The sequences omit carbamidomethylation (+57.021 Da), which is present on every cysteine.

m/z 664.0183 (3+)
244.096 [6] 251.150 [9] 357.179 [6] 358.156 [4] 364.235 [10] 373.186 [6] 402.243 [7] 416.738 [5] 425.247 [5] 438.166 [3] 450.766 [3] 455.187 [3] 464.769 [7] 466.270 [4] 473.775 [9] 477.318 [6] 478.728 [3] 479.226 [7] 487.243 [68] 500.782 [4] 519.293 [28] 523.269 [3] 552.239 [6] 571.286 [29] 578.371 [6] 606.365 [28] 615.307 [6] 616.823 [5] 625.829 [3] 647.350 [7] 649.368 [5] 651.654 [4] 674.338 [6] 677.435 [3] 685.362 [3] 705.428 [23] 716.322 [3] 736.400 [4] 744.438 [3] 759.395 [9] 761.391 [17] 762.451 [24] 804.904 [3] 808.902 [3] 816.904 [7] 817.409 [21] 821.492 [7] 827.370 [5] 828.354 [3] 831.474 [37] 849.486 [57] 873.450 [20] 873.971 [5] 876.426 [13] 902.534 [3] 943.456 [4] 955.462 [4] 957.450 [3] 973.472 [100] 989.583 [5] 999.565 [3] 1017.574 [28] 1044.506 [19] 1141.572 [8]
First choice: LHIIEVGSPAPDNQPFQK
How sure: 0.99
Mods: none; Chemical formula: C90H140N24O27; Precursor mass error: +0.5 ppm; Matched intensity: 77%; Bond coverage: 13 of 17; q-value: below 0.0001; Measured neutral mass: 1989.033 Da
Assignments: y8 at 973.472 | y8^2 at 487.243 | b8 at 849.486 | b8-18 at 831.474 | y10^2 at 571.286 | b5 at 606.365 | b10 at 1017.574 | y4 at 519.293 | b7 at 762.451 | b6 at 705.428 | y9 at 1044.506 | y6 at 761.391 | y7 at 876.426 | b3 at 364.235 | b2 at 251.150 | b9^2 at 473.775 | y10 at 1141.572 | a8 at 821.492 | y5 at 647.350 | b9-18^2 at 464.769 | b4 at 477.318 | a5 at 578.371 | internal-QPF at 373.186 | internal-PDNQP at 552.239 | b8^2 at 425.247 | a10 at 989.583 | y8-18 at 955.462 | b7-18 at 744.438 | b10-18 at 999.565 | a6 at 677.435 | y15-18^2 at 804.904 | internal-PDNQ at 455.187 | y8-17^2 at 478.728

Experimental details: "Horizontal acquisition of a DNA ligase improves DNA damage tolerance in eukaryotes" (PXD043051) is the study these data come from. Biological source: Adineta vaga. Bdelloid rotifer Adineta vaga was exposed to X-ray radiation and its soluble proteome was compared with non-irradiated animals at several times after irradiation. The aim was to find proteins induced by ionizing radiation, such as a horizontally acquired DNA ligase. The sample: material: whole animal soluble protein extract. Proteolysis: trypsin. Run on timsTOF Pro.